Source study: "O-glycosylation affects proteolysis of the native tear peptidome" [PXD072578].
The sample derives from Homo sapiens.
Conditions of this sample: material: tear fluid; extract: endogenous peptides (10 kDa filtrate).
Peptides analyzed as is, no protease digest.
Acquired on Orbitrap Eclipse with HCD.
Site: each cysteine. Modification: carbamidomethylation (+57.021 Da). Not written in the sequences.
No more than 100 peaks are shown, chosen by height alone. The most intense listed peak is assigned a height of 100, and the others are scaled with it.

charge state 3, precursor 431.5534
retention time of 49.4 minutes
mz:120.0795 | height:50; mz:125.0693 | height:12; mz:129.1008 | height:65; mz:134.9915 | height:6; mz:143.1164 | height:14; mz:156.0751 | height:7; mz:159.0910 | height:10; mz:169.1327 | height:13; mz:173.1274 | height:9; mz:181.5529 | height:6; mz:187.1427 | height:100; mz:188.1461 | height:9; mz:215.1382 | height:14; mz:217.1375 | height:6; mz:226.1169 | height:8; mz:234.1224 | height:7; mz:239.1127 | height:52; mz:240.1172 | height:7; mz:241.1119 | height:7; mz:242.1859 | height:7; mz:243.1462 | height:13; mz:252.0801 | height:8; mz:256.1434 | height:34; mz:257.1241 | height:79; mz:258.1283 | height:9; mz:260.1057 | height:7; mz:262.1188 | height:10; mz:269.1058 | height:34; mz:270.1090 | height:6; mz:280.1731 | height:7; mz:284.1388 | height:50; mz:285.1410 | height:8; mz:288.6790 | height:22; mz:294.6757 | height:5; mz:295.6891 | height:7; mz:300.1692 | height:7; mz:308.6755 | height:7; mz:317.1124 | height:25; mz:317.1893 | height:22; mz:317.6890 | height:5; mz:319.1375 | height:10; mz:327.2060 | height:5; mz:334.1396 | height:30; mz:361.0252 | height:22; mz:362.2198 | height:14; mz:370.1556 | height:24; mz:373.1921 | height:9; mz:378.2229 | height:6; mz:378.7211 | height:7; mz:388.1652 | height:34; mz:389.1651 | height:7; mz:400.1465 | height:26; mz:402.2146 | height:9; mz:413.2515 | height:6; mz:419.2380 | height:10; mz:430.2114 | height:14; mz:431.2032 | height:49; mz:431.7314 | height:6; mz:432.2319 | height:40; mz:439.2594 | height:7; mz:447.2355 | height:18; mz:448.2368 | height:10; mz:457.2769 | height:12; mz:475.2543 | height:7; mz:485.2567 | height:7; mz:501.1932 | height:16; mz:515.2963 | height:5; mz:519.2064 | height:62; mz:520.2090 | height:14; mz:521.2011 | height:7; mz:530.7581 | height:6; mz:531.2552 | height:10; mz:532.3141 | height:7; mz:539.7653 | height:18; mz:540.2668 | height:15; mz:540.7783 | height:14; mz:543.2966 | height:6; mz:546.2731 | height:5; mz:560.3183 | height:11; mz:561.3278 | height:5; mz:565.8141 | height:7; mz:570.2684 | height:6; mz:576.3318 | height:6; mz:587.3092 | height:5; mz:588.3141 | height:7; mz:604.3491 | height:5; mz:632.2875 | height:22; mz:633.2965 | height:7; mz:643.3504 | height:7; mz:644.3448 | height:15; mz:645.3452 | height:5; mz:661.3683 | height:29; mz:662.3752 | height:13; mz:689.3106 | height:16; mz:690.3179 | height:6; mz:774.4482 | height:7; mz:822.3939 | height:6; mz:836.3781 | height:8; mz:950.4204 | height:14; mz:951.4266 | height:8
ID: TLKNFGLMMHT - very high
Mods: none
Calculated mass: 1291.6417 Da
Mass error: -2.6 ppm
From protein: Mammaglobin-B (SCGB2A1, O75556)
Observed mass: 1291.638 Da
What each peak is: 257.1241 (y2), 388.1652 (y3), 519.2064 (y4), 260.1057 (y4²⁺), 632.2875 (y5), 689.3106 (y6), 836.3781 (y7), 950.4204 (y8), 539.7653 (y9²⁺), 215.1382 (b2), 457.2769 (b4), 604.3491 (b5), 661.3683 (b6), 774.4482 (b7), 239.1127 (y2-H2O), 370.1556 (y3-H2O), 501.1932 (y4-H2O), 530.7581 (y9-H2O²⁺), 531.2552 (y9-NH3²⁺), 439.2594 (b4-H2O), 643.3504 (b6-H2O), 644.3448 (b6-NH3), 378.7211 (b7-H2O²⁺), 187.1427 (a2), 234.1224 (int. NF-CO), 241.1119 (int. MH-CO), 242.1859 (int. LK), 243.1462 (int. KN), 262.1188 (int. NF), 269.1058 (int. MH), 319.1375 (int. NFG), 400.1465 (int. MMH), 447.2355 (int. KNFG), 120.0795 (F immonium), 188.1461 (a2 iso1), 240.1172 (y2-H2O iso1), 258.1283 (y2 iso1), 270.1090 (int. MH iso1), 389.1651 (y3 iso1), 448.2368 (int. KNFG iso1), 520.2090 (y4 iso1), 540.2668 (y9²⁺ iso1), 633.2965 (y5 iso1), 645.3452 (b6-NH3 iso1), 662.3752 (b6 iso1), 690.3179 (y6 iso1), 951.4266 (y8 iso1)